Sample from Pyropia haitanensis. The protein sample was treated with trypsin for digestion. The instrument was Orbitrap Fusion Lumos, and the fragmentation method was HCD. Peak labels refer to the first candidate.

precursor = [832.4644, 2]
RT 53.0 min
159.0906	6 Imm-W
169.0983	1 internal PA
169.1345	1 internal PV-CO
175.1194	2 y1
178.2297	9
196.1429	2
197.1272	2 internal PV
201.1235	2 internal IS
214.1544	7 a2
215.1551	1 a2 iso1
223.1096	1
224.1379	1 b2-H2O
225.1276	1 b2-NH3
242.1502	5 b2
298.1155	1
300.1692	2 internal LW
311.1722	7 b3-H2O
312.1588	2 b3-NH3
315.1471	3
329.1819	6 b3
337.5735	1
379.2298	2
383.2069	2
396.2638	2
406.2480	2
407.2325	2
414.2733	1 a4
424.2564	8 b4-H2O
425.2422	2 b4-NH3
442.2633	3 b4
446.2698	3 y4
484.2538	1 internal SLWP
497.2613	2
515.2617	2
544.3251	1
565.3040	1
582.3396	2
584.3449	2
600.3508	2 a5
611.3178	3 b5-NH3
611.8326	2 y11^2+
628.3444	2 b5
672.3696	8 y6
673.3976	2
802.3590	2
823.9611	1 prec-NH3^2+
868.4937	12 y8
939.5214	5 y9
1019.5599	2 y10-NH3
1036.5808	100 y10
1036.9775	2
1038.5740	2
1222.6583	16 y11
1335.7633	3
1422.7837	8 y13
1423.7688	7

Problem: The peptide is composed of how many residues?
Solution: Length: 15 residues.

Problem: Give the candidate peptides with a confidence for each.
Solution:
1. QISLWPAPVPEGTLR | 0.99

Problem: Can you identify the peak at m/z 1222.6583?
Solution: Identity of m/z 1222.6583: y11 - the last 11 residues (WPAPVPEGTLR), charge 1+.

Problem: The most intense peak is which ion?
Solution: The annotation at m/z 1036.5808 is y10, which stands for the last 10 residues (PAPVPEGTLR), charge 1+.

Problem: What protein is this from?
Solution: Uncharacterized protein (I4F81_007292, A0ACC3C4F6, Pyropia yezoensis), residues 207 to 221.